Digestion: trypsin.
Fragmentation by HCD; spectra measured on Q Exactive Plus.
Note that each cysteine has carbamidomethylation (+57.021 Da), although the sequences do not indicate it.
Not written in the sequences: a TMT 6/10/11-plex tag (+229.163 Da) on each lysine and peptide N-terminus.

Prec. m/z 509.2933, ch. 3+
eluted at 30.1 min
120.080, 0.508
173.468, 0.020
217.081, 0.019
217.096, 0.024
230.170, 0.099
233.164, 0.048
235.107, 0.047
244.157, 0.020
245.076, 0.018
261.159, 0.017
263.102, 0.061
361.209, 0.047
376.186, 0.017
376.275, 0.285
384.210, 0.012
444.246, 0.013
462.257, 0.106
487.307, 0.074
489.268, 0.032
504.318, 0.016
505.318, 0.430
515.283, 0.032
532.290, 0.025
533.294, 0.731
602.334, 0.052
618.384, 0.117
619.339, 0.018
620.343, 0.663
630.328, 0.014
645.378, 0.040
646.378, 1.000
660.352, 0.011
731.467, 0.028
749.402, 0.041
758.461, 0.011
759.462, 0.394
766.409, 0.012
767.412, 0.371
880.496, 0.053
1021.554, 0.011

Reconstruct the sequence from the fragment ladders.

With m/z 509.2933 and charge 3+, the precursor has a neutral mass of 1524.858 Da.

The y ladder begins at 19.018 (water plus a proton) and is read from the C-terminus:
y1 376.275: +357.257 = K(+229.16)
y2 505.318: +129.043 = E
y3 620.343: +115.025 = D
y4 767.412: +147.069 = F
y5 880.496: +113.084 = L/I
From the final y ion to the whole peptide (MH+): 645.37 = an unassigned stretch

b series | from N-terminus | start H+ (1.007):
b1 361.209: +360.202 = M with the terminal +229.16
b2 462.257: +101.048 = T
b3 533.294: +71.037 = A
b4 646.378: +113.084 = L/I
b5 759.462: +113.084 = L/I
b7 1021.554: +262.092 = a gap that may be D + F, or M + M (this step gives no order)
Delta mass, final b ion to full peptide (MH+ minus water): 486.30 = a gap that may be E + K(+229.16) (this step gives no order)

Peptide matched to the spectrum: MTAILFDEK, computed mass 1524.863 Da. The steps do not tell L from I, so the letters chosen there are not shown by the ladders.

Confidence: confident
Assignments: {"120.080": "immonium F", "217.081": "internal-DE-CO", "230.170": "cleaved tag", "233.164": "internal-LF-CO", "235.107": "internal-FD-CO", "244.157": "y2-H2O^2+", "245.076": "internal-DE", "261.159": "internal-LF", "263.102": "internal-FD", "361.209": "b1", "376.186": "internal-LFD", "376.275": "y1", "384.210": "y4^2+", "444.246": "b2-H2O", "462.257": "b2", "487.307": "y2-H2O", "489.268": "internal-ILFD", "505.318": "y2", "515.283": "b3-H2O", "533.294": "b3", "602.334": "y3-H2O", "618.384": "a4", "620.343": "y3", "646.378": "b4", "731.467": "a5", "749.402": "y4-H2O", "759.462": "b5", "767.412": "y4", "880.496": "y5", "1021.554": "b7"}